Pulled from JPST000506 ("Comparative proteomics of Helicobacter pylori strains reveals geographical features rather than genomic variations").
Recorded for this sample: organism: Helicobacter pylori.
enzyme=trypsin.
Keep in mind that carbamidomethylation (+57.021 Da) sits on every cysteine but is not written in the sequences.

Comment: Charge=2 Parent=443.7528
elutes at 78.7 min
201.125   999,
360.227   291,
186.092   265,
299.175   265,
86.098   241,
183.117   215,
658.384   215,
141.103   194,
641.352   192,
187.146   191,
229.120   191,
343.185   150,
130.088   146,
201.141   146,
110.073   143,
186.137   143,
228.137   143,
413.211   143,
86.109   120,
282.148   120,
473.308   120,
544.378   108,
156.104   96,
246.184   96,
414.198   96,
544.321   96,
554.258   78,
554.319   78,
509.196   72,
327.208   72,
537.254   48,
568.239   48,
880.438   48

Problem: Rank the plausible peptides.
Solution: DLNALNVK
ID confidence: 95%

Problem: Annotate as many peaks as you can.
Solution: a2 = 201.125, y3 = 360.227, internal-LNA = 299.175, imm L/I = 86.098, y6 = 658.384, y6-NH3 = 641.352, b2 = 229.120, y1-NH3 = 130.088, internal-LN = 228.137, y4 = 473.308, y2 = 246.184, b4 = 414.198

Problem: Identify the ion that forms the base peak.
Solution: Ion a2 is the peak at m/z 201.125: the first 2 residues (DL), charge 1+, minus CO.

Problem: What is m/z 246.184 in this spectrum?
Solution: m/z 246.184, ion y2, the last 2 residues (VK), charge 1+.

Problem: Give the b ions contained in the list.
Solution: b2 and b4.